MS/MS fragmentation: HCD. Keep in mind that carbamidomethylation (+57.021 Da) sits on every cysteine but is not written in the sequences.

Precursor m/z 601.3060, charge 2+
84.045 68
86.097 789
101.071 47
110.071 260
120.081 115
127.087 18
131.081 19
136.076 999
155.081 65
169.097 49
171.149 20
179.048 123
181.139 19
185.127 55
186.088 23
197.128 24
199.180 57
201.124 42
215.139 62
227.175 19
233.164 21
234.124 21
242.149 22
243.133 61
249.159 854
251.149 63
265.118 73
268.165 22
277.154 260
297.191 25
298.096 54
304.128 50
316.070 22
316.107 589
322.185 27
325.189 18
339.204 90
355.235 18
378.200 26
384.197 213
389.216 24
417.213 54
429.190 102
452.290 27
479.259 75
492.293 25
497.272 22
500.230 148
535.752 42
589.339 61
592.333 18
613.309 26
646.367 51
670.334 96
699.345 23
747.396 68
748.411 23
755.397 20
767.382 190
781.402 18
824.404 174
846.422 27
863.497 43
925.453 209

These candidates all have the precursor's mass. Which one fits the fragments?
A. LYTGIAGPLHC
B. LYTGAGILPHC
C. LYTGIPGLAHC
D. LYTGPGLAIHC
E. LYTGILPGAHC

Option D. Matched b and y ions: 9 for A, 8 for B, 9 for C, 12 for D and 8 for E.

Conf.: high, 99%
Ion assignments:
86.097  imm(L/I)
110.071  imm(H)
127.087  internal-GP-CO
136.076  imm(Y)
155.081  internal-GP
179.048  y1
185.127  internal-LA
242.149  internal-GLA
249.159  a2
251.149  internal-IH
265.118  internal-YT
268.165  internal-PGL
277.154  b2
298.096  y2-H2O
316.107  y2
322.185  internal-AIH
325.189  internal-GPGL
339.204  internal-PGLA
355.235  internal-GLAI
378.200  b3
384.197  y7^2
417.213  b4-H2O
429.190  y3
500.230  y4
535.752  y10-H2O^2
613.309  y5
670.334  y6
755.397  b8-H2O
767.382  y7
824.404  y8
925.453  y9